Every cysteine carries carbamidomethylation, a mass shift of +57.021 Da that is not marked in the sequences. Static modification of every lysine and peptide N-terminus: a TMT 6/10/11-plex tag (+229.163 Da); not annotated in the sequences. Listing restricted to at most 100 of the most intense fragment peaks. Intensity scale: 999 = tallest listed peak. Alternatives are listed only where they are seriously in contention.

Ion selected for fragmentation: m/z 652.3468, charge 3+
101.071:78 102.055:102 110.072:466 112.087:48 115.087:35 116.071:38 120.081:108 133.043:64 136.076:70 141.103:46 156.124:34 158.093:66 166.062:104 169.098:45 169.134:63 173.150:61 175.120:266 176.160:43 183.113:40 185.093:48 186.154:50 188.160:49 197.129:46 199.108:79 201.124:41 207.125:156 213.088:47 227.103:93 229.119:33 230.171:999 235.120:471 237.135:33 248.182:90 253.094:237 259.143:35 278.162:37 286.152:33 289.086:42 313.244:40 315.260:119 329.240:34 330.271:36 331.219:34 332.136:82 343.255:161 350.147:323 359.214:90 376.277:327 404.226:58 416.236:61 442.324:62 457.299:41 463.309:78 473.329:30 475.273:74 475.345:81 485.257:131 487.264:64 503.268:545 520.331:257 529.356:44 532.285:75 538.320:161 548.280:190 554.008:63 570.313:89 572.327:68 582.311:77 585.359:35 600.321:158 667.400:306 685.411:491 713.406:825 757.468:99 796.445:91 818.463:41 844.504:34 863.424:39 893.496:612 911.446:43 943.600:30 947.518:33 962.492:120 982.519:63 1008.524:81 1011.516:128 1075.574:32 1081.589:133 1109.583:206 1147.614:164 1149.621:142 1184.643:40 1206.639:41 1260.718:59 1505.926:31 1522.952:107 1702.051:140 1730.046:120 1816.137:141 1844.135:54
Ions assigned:
mz,ion
102.06,imm(E)
110.07,imm(H)
120.08,imm(F)
230.17,whole tag
331.22,a1
350.15,int(PHD)
359.21,b1
376.28,y1
416.24,b2
463.31,y2
475.27,a3
485.26,b3-H2O
503.27,b3
520.33,y3
572.33,a4
582.31,b4-H2O
600.32,b4
667.40,y4
685.41,a5
713.41,b5
796.45,y5
893.50,y6
947.52,b7
1008.52,y7
Ranking:
* EGSPIPHDPEFGSK (0.99)
Mods: only the fixed ones; Error: -0.8 ppm; Bonds covered: 12 of 13; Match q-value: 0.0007; From protein: Forkhead box protein K1 (FOXK1, P85037); Residues: 443-456; Species: Homo sapiens

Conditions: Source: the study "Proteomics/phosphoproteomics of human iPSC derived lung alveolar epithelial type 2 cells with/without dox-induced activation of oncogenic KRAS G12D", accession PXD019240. Biological source: Homo sapiens. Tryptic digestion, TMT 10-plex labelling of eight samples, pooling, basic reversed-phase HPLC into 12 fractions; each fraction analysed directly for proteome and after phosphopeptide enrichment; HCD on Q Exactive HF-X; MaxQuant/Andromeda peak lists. Recorded for this sample: strain: iPSC line with NKX2-1 GFP and SFTPC tdTomato reporters; material: iPSC-derived alveolar epithelial type 2 cells; genotype: doxycycline-inducible KRAS G12D in AAVS1; extract: whole proteome; tmt mix: doxycycline vs vehicle. Digested with trypsin. Run on Q Exactive HF-X. Charge deconvolution was applied to those fragments whose charge was readable.